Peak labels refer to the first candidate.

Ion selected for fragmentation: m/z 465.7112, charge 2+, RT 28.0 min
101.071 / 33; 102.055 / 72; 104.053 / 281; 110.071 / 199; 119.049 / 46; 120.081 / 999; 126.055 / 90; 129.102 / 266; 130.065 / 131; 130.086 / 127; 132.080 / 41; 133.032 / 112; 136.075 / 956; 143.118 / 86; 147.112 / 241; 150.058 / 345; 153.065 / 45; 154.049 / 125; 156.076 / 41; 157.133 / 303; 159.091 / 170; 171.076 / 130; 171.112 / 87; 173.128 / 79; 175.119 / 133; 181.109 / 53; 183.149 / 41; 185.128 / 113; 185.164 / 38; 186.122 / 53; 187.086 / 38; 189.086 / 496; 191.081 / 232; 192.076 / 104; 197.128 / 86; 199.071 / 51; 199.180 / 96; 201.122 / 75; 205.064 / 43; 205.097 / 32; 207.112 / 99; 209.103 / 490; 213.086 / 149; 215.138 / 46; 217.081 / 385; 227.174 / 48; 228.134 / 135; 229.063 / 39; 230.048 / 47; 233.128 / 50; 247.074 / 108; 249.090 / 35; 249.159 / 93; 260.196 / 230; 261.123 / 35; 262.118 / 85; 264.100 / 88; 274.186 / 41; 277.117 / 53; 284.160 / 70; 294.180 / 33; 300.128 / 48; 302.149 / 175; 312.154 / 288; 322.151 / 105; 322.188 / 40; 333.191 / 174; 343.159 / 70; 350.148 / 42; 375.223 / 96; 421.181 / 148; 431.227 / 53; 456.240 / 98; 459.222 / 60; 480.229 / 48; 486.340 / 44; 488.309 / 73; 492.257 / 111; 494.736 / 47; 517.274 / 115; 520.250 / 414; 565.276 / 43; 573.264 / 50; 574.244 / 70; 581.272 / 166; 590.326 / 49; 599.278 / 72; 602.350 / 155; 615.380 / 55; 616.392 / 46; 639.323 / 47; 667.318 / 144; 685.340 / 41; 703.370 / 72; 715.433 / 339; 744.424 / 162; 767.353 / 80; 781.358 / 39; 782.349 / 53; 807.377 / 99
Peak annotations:
mz,ion
150.06,y1
264.10,y2
209.10,b2
421.18,b4
520.25,b5
667.32,b6
781.36,b7
247.07,y2-NH3
181.11,a2
492.26,a5
639.32,a6
312.15,PDV internal
350.15,HPD internal
459.22,PDVF internal
573.26,PDVFN internal
104.05,imm M
110.07,imm H
120.08,imm F
Ranked matches: {"AHPDVFNM": "high, 95%"}
PTMs: none; Molecular formula: C41H59N11O12S; Calculated monoisotopic mass: 929.4065 Da; Mass error: +1.4 ppm; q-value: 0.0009; Specificity: one end was not made by the enzyme; Residues whose order the peaks leave open: A1-H2, P3-D4

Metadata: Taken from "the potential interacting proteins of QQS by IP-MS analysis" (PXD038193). This one is from Arabidopsis thaliana. Experimental condition: material: anthers; time: flower stage 12-15; genotype: wild type; extract: anti-FLAG immunoprecipitation. Protease used: trypsin. Spectra from LTQ, fragmentation method HCD.